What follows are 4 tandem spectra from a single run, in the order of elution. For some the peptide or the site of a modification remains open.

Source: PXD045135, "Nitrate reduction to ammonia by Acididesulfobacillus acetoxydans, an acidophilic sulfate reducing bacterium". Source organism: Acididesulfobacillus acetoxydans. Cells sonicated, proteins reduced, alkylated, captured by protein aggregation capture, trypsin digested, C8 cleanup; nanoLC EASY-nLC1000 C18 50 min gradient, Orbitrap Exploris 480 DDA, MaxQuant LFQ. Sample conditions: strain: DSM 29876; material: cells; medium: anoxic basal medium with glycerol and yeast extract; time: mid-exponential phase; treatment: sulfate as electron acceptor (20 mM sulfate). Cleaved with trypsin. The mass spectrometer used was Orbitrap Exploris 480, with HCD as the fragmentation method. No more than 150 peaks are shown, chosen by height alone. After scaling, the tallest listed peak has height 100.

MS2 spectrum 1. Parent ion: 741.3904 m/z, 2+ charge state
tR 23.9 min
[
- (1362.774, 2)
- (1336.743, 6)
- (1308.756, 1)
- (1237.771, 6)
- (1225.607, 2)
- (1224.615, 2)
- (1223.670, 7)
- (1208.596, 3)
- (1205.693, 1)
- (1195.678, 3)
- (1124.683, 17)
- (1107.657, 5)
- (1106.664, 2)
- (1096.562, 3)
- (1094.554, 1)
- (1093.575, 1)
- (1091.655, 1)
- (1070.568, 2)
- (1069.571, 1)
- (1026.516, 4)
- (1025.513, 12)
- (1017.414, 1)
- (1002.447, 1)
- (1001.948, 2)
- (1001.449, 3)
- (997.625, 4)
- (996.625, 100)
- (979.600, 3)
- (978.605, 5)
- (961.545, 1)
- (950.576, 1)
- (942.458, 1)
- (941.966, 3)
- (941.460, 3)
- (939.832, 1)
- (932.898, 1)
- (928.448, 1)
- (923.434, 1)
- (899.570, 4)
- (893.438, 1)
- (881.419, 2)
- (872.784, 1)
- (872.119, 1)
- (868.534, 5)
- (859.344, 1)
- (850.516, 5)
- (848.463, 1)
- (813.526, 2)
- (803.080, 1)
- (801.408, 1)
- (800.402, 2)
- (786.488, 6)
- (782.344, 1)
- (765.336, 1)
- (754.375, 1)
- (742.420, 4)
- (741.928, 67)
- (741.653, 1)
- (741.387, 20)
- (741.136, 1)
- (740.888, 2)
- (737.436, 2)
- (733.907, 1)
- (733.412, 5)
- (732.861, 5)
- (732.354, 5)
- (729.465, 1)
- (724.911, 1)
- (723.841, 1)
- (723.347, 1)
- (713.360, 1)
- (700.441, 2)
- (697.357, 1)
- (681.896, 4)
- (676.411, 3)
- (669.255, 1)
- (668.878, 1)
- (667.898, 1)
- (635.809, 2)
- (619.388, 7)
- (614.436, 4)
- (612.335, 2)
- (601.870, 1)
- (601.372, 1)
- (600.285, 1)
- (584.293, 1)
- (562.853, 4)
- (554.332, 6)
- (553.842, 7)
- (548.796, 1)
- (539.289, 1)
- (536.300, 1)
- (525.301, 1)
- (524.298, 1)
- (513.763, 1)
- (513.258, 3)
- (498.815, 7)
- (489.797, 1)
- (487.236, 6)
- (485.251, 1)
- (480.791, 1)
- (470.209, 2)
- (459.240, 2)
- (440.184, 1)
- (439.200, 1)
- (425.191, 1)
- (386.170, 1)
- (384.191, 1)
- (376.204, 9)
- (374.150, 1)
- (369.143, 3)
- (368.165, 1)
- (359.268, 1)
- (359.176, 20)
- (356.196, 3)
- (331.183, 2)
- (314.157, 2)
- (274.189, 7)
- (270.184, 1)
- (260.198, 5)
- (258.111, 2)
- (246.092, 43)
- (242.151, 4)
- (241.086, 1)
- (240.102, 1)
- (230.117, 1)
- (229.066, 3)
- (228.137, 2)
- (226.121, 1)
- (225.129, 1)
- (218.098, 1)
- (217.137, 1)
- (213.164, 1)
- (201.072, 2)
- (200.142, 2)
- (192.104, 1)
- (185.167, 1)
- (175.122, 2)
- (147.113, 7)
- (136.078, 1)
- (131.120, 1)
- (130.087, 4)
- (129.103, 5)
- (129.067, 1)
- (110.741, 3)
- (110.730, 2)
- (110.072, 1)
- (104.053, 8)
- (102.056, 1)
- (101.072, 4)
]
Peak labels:
175.122,y1 +R
274.189,y2 +V
601.372,y5 +LVD
700.441,y6 +V
813.526,y7 +L
950.576,y8 +H
669.255,b7
782.344,b8 +L
881.419,b9 +V
1093.575,b11 +LV
1208.596,b12 +D
524.298,y9-17^2
110.072,imm(H)
Top candidate: SGGTDNHLVLVDVR (prob. 40%)
Observed mass: 1480.766 Da

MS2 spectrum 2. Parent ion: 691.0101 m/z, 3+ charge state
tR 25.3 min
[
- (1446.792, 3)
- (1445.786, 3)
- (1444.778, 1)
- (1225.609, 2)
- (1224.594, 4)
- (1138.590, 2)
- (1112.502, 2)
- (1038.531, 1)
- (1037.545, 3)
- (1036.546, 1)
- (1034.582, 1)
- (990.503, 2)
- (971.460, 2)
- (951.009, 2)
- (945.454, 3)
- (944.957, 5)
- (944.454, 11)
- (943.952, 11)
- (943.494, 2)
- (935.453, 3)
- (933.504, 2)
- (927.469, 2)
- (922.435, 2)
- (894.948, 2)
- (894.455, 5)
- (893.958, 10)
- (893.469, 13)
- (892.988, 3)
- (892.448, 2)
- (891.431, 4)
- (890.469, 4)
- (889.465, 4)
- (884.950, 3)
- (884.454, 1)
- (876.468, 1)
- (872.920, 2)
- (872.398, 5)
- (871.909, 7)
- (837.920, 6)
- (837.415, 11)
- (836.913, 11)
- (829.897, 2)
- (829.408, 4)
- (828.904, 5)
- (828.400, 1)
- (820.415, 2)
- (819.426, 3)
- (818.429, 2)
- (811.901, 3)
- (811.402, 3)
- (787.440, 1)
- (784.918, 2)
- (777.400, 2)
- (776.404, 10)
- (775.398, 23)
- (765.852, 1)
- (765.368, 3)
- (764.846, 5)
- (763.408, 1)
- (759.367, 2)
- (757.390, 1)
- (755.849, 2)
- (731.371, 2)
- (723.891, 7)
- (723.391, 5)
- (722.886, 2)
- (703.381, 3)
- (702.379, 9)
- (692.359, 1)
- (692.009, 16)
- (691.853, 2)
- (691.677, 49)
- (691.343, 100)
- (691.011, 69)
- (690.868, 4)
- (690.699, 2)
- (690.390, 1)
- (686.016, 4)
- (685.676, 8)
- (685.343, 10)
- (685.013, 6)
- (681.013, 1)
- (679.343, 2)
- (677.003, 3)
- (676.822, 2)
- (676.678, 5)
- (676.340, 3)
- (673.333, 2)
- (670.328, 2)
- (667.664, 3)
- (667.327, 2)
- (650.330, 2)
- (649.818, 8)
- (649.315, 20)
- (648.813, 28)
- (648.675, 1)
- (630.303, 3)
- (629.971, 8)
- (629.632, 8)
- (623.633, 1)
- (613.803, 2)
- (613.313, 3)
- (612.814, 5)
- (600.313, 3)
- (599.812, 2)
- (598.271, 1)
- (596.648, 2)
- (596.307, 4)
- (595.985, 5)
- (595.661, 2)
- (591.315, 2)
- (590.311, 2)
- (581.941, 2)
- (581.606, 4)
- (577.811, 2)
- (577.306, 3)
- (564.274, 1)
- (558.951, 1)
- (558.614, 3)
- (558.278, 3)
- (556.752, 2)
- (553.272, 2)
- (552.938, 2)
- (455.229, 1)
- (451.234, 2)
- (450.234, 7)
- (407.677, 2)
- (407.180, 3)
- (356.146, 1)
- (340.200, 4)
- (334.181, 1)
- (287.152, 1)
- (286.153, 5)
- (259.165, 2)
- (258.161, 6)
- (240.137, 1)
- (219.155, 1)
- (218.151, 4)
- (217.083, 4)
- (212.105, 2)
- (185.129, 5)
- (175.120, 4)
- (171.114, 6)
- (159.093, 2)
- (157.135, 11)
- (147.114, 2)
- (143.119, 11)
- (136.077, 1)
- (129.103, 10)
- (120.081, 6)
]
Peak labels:
175.120,y1 +R
450.234,y4 +STS
775.398,y7 +PLD
598.271,y11^2
764.846,y14^2 +GIY
828.904,y15^2 +K
943.952,y17^2 +TE
629.632,y17^3
667.327,y18^3 +I
185.129,b2 +AI
648.813,b12^2
811.402,b15^2 +PLD
757.390,y7-18
755.849,y14-18^2
157.135,a2
685.013,prec-18^3
685.343,prec-17^3
691.011,prec^3
136.077,imm(Y)
451.234,y4 isotope
629.971,y17^3 isotope
630.303,y17^3 2nd isotope
649.315,b12^2 isotope
649.818,b12^2 2nd isotope
667.664,y18^3 isotope
685.676,prec-17^3 isotope
686.016,prec-17^3 2nd isotope
691.343,prec^3 isotope
691.677,prec^3 2nd isotope
692.009,prec^3 3rd isotope
776.404,y7 isotope
811.901,b15^2 isotope
829.408,y15^2 isotope
944.454,y17^2 isotope
944.957,y17^2 2nd isotope
945.454,y17^2 3rd isotope
Top candidate: AITEKGIYPAVDPLDSTSR plus a calcium ion in place of two protons (+37.947 Da), site not determined (prob. 40%)
Observed mass: 2070.008 Da

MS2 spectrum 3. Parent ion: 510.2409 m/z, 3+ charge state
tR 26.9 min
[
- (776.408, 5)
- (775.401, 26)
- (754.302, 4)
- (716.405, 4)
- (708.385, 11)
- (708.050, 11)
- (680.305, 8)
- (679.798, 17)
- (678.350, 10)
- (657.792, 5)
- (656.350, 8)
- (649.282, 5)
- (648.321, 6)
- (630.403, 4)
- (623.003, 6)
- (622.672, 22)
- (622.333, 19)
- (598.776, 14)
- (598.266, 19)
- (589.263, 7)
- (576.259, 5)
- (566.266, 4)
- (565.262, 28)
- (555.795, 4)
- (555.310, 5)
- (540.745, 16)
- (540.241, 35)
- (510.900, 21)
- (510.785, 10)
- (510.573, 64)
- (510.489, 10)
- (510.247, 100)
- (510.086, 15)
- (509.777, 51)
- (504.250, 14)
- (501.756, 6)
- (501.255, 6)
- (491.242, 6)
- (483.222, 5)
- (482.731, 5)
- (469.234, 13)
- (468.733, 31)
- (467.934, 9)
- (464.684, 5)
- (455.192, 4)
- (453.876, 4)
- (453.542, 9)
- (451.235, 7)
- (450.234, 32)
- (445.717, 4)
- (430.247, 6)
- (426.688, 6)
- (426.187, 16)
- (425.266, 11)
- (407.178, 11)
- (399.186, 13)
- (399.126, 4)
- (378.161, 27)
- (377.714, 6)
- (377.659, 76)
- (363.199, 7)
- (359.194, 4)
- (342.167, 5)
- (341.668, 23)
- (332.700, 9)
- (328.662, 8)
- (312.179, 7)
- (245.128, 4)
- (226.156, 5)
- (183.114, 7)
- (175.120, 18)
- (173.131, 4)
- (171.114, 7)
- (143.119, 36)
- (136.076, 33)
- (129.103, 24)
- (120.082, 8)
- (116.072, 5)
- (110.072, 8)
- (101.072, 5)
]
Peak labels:
175.120,y1 +R
363.199,y3 +TS
450.234,y4 +S
565.262,y5 +D
678.350,y6 +L
775.401,y7 +P
464.684,y8^2 +D[Cation:Ca]
598.266,y11^2 +PAV
399.186,y11^3
679.798,y12^2 +Y
171.114,b2 +GI
754.302,b7
245.128,y2-17
589.263,y11-18^2
143.119,a2
136.076,imm(Y)
451.235,y4 isotope
566.266,y5 isotope
680.305,y12^2 isotope
776.408,y7 isotope
Top candidate: GIYPAVDPLDSTSR and a calcium ion in place of two protons (+37.947 Da), position not fixed by the fragments (prob. 90%)
Observed mass: 1527.701 Da

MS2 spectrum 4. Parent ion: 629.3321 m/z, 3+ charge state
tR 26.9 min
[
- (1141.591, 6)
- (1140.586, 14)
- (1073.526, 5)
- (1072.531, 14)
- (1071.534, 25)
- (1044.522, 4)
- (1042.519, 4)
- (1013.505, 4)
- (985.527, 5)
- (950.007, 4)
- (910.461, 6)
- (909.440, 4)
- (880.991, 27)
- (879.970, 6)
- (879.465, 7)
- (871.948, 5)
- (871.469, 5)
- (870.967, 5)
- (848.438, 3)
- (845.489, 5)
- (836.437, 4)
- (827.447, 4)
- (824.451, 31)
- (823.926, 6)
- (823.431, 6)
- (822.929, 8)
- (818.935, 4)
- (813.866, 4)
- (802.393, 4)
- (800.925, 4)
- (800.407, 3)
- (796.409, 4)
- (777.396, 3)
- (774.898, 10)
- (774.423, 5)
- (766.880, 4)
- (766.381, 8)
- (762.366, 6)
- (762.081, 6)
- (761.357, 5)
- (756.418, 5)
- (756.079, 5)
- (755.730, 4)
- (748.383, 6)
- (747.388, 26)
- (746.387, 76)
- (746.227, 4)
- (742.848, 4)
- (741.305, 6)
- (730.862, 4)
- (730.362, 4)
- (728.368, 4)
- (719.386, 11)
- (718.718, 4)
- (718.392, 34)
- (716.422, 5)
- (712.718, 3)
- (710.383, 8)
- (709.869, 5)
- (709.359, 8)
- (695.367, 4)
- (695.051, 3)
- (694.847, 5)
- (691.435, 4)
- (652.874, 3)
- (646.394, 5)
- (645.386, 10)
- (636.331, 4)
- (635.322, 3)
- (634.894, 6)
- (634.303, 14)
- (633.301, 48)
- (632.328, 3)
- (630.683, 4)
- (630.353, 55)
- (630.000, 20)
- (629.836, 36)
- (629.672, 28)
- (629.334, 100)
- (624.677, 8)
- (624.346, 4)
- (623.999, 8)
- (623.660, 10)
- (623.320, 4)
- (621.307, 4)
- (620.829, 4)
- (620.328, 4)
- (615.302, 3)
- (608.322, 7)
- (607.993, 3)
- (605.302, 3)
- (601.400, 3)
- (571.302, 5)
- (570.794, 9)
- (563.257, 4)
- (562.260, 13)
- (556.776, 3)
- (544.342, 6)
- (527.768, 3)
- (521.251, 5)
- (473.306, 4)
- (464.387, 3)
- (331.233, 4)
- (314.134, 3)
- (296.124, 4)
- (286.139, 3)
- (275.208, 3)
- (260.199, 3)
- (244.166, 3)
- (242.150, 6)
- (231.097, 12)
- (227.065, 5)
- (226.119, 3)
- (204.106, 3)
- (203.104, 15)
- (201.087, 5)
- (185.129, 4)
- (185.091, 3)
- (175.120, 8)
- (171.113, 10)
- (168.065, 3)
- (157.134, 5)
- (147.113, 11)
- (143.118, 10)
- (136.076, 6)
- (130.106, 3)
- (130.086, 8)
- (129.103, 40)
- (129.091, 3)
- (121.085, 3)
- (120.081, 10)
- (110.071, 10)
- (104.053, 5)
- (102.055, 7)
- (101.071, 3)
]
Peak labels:
147.113,y1 +K
260.199,y2 +L
331.233,y3 +A
473.306,y5 +AA
544.342,y6 +A
645.386,y7 +T
774.423,y8 +E
845.489,y9 +A
1140.586,y12 +PT[Dehydrated]D
570.794,y12^2
562.260,b4
633.301,b5 +A
746.387,b6 +L
521.251,b9^2 +PT[Dehydrated]D
556.776,b10^2 +A
742.848,b14^2
129.103,y1-18
130.086,y1-17
827.447,y9-18
728.368,b6-18
909.440,b8-17
605.302,a5
623.320,prec-18^3
623.660,prec-17^3
296.124,int PT[Dehydrated]D
102.055,imm(E)
120.081,imm(F)
130.106,y1-18 isotope
571.302,y12^2 isotope
623.999,prec-17^3 isotope
634.303,b5 isotope
646.394,y7 isotope
747.388,b6 isotope
1141.591,y12 isotope
Top candidate: RFEEALPT[Dehydrated]DAETAAAALK (prob. 55%) / RFEEALPTD[Dehydrated]AETAAAALK (prob. 30%)
Observed mass: 1884.974 Da